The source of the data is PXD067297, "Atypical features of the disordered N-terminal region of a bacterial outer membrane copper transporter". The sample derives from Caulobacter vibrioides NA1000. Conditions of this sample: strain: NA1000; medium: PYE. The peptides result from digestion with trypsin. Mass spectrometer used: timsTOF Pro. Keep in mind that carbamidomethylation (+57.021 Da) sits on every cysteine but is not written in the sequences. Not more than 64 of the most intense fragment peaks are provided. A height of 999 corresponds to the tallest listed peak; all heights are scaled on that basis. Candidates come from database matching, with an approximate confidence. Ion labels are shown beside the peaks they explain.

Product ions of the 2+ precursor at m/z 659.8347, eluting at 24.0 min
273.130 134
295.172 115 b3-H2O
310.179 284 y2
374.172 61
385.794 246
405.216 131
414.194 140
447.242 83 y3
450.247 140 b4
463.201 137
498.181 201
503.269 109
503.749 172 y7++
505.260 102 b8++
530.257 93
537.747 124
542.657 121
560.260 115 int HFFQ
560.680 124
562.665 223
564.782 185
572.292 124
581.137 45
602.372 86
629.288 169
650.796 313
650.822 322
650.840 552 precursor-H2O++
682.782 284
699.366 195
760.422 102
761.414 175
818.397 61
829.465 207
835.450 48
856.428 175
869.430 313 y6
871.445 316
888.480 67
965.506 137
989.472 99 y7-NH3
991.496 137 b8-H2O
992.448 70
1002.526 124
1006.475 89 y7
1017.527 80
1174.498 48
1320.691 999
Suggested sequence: QIAHFFQHYK (confidence 50%)
Measured neutral mass: 1317.655 Da